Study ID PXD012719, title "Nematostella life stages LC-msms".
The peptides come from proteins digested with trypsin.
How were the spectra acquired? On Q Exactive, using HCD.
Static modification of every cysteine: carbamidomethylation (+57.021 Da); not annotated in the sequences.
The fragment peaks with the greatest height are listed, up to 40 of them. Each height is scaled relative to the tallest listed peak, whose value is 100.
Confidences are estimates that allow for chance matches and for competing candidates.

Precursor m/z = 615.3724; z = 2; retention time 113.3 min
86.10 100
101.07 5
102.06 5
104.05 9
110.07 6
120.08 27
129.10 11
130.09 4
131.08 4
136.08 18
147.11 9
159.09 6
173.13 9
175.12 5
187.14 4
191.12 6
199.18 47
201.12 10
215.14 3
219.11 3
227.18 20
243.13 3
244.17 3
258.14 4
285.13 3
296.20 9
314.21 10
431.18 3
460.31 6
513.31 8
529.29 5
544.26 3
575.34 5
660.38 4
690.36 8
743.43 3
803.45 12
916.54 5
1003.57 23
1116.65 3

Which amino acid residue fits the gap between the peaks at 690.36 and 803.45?
The gap comes to 113.09. The residue that fits is leucine or isoleucine (L/I), residue mass 113.08.

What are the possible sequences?
* ILSLLDDSLIK 0.99

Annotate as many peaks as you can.
imm(L/I) at 86.10 | y1-H2O at 129.10 | y1-NH3 at 130.09 | y1 at 147.11 | int(LS-CO) at 173.13 | a2 at 199.18 | int(LS) at 201.12 | b2 at 227.18 | b3-H2O at 296.20 | b3 at 314.21 | int(LDDS) at 431.18 | y4 at 460.31 | y5 at 575.34 | y6 at 690.36 | y7 at 803.45 | y8 at 916.54 | y9 at 1003.57 | y10 at 1116.65

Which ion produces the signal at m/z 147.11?
The peak at m/z 147.11 is assigned to y1, which represents the last residue (K), charge 1+.

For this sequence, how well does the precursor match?
Theoretical m/z = 615.3712, thus error = +1.9 ppm.

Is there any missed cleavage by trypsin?
Missed cleavages: none.